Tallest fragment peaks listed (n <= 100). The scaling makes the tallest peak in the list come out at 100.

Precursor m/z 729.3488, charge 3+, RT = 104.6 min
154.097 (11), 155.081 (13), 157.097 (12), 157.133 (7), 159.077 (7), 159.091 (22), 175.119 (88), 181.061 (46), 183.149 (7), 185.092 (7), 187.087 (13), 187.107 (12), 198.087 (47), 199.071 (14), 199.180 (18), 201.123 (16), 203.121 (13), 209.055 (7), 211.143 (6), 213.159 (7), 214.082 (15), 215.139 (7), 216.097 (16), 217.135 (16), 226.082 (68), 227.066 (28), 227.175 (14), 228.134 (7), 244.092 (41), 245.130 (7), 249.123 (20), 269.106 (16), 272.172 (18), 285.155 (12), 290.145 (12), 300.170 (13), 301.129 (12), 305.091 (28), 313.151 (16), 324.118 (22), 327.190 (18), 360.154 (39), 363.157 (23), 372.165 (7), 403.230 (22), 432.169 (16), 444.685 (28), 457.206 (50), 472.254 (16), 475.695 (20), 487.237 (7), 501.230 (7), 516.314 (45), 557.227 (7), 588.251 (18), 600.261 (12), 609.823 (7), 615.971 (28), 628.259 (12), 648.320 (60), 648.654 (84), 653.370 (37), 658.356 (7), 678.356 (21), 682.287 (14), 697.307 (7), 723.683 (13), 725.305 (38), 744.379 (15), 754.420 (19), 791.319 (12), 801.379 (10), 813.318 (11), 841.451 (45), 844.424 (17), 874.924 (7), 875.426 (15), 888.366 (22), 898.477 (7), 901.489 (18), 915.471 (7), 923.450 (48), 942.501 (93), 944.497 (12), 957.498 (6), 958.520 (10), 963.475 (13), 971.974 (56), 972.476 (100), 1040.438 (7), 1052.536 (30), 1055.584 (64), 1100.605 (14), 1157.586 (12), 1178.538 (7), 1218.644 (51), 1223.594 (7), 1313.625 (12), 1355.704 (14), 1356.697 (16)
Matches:
- QDPPFDMHYITSTHLLDR (99%)
Mods: none
Theoretical neutral mass: 2185.0262 Da
Precursor mass error: -0.8 ppm
Protein match: Glutathione synthetase (gshB, Q5LWE1)
Observed mass: 2185.025 Da
Order not fixed by the main ion series: Q1-D2, F5-M7
Fragment matches: 175.119 y1, 199.180 internal LL-CO, 215.139 internal IT, 216.097 a2, 217.135 internal PF-CO, 226.082 b2-H2O, 227.066 b2-NH3, 227.175 internal LL, 244.092 b2, 245.130 internal PF, 269.106 internal MH, 290.145 y2, 301.129 internal HY, 313.151 a3, 324.118 b3-NH3, 327.190 y5^2, 360.154 internal PFD, 403.230 y3, 432.169 internal MHY, 457.206 internal DPPF, 475.695 b8-H2O^2, 516.314 y4, 557.227 b9-H2O^2, 588.251 internal PPFDM, 609.823 y10^2, 615.971 y15^3, 648.320 y16^3, 648.654 y16^3 iso1, 653.370 y5, 678.356 y11^2, 682.287 b6-H2O, 725.305 internal PPFDMH, 754.420 y6, 791.319 internal PFDMHY, 813.318 b7-H2O, 841.451 y7, 874.924 y14^2, 875.426 y14^2 iso1, 923.450 y15^2, 942.501 y8, 971.974 y16^2, 972.476 y16^2 iso1, 1055.584 y9, 1218.644 y10, 1355.704 y11, 1356.697 y11 iso1

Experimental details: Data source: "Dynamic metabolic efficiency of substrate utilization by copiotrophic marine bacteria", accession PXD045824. The study covers Alteromonas macleodii and Ruegeria pomeroyi DSS-3. Conditions of this sample: strain: DSS-3; material: cells; medium: acetate. Enzyme: trypsin. Tandem mass spectra were obtained on Orbitrap Fusion.